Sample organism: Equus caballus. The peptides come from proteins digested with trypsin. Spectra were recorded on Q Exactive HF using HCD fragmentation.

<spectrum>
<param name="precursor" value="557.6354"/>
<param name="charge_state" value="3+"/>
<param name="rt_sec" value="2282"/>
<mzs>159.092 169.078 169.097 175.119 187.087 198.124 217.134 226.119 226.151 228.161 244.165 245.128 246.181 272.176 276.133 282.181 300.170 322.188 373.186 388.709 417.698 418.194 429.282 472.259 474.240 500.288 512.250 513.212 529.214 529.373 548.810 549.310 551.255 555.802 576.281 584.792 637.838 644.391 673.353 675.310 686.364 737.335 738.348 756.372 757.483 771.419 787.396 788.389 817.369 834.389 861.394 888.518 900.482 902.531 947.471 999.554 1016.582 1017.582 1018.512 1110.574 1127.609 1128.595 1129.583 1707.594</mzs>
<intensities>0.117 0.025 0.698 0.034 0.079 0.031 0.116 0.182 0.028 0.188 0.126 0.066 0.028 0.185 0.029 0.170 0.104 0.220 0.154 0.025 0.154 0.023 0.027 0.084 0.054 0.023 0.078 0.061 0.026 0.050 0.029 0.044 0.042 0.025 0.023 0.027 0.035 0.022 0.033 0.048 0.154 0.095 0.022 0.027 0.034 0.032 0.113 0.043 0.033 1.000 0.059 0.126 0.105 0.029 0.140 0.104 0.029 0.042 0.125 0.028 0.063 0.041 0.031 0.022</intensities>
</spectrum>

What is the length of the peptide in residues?
14 amino acid residues.

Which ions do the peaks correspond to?
272.176 -> a2; 373.186 -> int. PFQ; 686.364 -> y12++; 244.165 -> y2; 159.092 -> imm. W; 787.396 -> y7; 900.482 -> y8; 999.554 -> y9; 300.170 -> b2; 472.259 -> int. PFQV; 1127.609 -> y10; 637.838 -> y11++; 673.353 -> y6; 771.419 -> b6; 1110.574 -> y10-NH3; 429.282 -> y4; 555.802 -> y10-NH3++

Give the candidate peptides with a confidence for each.
LWPFQVINDEGKPK
Confidence: 99%
Next best: none

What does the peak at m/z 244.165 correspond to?
What appears at m/z 244.165 is y2, namely the last 2 residues (PK), charge 1+.

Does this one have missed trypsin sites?
Count: 0.